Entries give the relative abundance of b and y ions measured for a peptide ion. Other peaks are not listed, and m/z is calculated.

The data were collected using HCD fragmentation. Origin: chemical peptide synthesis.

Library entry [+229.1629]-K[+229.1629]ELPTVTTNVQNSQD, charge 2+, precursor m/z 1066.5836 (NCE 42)
134.045	9	y1
262.103	12	y2
349.135	4	y3
463.178	1	y4
587.428	58	b1
614.389	38	b7^2
664.913	11	b8^2
716.471	100	b2
721.935	19	b9^2
771.469	4	b10^2
829.555	58	b3
926.608	4	b4
1027.655	20	b5
1126.724	13	b6
1227.771	5	b7
1328.819	1	b8
1442.862	6	b9

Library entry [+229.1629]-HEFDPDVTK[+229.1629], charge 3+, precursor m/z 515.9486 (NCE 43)
184.118	8	b1^2
248.639	15	b2^2
322.174	6	b3^2
367.229	61	b1
376.276	58	y1
379.687	34	b4^2
394.739	2	y5^2
428.214	2	b5^2
477.323	100	y2
496.272	61	b2
576.392	32	y3
643.340	15	b3
691.419	23	y4
758.367	53	b4
788.472	8	y5
970.447	9	b6

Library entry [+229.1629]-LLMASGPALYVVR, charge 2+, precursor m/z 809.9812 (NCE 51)
175.119	60	y1
274.187	8	y2
343.254	100	b1
373.256	6	y3
456.338	72	b2
536.319	4	y4
587.379	49	b3
649.403	2	y5
658.416	25	b4
745.448	19	b5
802.469	45	b6
817.493	2	y7
874.515	2	y8
899.522	3	b7
961.547	1	y9
970.559	7	b8
1032.584	2	y10
1163.624	1	y11

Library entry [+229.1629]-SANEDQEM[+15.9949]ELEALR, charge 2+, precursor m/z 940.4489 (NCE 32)
175.119	49	y1
288.203	7	y2
317.202	33	b1
359.240	41	y3
388.239	22	b2
488.283	9	y4
601.367	30	y5
631.325	26	b4
730.409	11	y6
746.352	100	b5
874.410	24	b6
877.445	6	y7
1003.453	37	b7
1006.487	2	y8
1134.546	16	y9
1150.488	5	b8
1249.573	4	y10
1279.531	10	b9
1378.615	1	y11
1392.615	4	b10
1492.658	4	y12
1521.658	6	b11
1563.696	3	y13
1592.695	3	b12

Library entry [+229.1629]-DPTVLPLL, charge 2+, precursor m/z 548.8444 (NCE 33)
132.102	3	y1
245.186	11	y2
342.239	46	y3
345.197	14	b1
442.250	1	b2
455.323	3	y4
543.298	10	b3
642.366	76	b4
755.450	100	b5
965.587	4	b7

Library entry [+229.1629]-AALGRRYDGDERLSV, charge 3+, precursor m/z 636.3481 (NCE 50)
118.086	21	y1
205.118	34	y2
301.207	91	b1
349.729	8	b5^2
372.244	100	b2
474.303	29	y4
485.328	52	b3
509.311	8	b7^2
542.350	21	b4
566.825	12	b8^2
595.336	11	b9^2
603.346	73	y5
652.849	10	b10^2
698.451	9	b5
717.370	9	b11^2
775.394	26	y7

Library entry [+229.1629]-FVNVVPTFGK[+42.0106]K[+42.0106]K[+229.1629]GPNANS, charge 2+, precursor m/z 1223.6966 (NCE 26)
377.239	6	b1
476.307	11	b2
502.226	2	y5
559.247	3	y6
590.350	9	b3
689.418	32	b4
788.487	100	b5
829.957	5	y13^2
879.491	2	y14^2
916.505	8	y7
944.577	11	b12^2
973.087	7	b13^2
986.587	3	b7
1078.635	4	b15^2
1086.610	5	y8
1114.154	5	b16^2
1133.656	5	b8
1171.175	6	b17^2
1256.716	2	y9
1313.737	5	y10
1360.783	2	b10
1460.806	2	y11
1530.888	2	b11
1658.906	18	y13
1757.975	3	y14

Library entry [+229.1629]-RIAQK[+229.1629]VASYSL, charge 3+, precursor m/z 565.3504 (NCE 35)
132.102	38	y1
193.639	9	b1^2
219.134	70	y2
250.181	3	b2^2
285.700	2	b3^2
349.729	2	b4^2
382.197	5	y3
386.271	7	b1
570.393	8	b3
577.892	28	b6^2
613.411	52	b7^2
656.927	100	b8^2
698.451	4	b4
738.459	39	b9^2
781.975	23	b10^2

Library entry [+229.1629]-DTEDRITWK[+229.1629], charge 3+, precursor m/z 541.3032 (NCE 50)
345.197	83	b1
376.276	100	y1
423.711	15	b5^2
446.245	46	b2
466.798	7	y5^2
524.311	3	y6^2
562.355	52	y2
575.287	56	b3
663.403	39	y3
690.314	100	b4
776.487	13	y4

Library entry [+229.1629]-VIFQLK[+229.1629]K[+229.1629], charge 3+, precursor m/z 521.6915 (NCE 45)
329.239	100	b1
367.270	4	y2^2
376.276	52	y1
423.812	7	y3^2
442.323	53	b2
487.842	8	y4^2
561.376	32	y5^2
589.391	33	b3
594.399	4	b6^2
617.918	22	y6^2
717.450	42	b4
733.534	14	y2
830.534	16	b5
846.618	11	y3
974.676	7	y4
1121.745	8	y5